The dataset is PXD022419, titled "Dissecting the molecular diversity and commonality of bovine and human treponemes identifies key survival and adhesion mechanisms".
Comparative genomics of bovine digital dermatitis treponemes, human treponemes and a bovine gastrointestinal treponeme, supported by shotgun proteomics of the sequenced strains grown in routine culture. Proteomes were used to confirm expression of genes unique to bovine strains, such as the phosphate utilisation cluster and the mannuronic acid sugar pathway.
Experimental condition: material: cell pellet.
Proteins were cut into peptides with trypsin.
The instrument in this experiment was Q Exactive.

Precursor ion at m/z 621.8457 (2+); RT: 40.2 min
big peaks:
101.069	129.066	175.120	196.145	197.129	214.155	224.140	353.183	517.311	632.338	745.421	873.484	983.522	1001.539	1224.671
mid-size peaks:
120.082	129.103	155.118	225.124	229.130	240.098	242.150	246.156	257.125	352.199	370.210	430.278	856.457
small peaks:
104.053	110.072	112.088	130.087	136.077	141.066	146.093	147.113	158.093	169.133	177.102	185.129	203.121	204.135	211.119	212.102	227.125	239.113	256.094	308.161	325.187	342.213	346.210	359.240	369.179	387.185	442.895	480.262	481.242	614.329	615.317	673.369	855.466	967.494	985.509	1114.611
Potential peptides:
- QLQQIDSALAR, probability 0.99
Error: +3.3 ppm
Protein match: C4-type zinc finger protein, DksA/TraR family (FUT82_03930, A0A0B7GXE2)
Location: 66-76
Residues the ladder does not order: Q1-L2
Labelled peaks: a1 101.069, imm(R-NH3) 112.088, y1-NH3 158.093, y1 175.120, internal AL 185.129, a2 214.155, b2-H2O 224.140, b2-NH3 225.124, y2-NH3 229.130, b2 242.150, y2 246.156, internal QQ 257.125, y6-NH3++ 308.161, a3 342.213, b3-H2O 352.199, b3-NH3 353.183, y3 359.240, b3 370.210, internal IDSA 387.185, y4 430.278, b4-H2O 480.262, b4-NH3 481.242, y5 517.311, y6-H2O 614.329, y6-NH3 615.317, y6 632.338, y7 745.421, y8-H2O 855.466, y8-NH3 856.457, y8 873.484, y9-H2O 983.522, y9 1001.539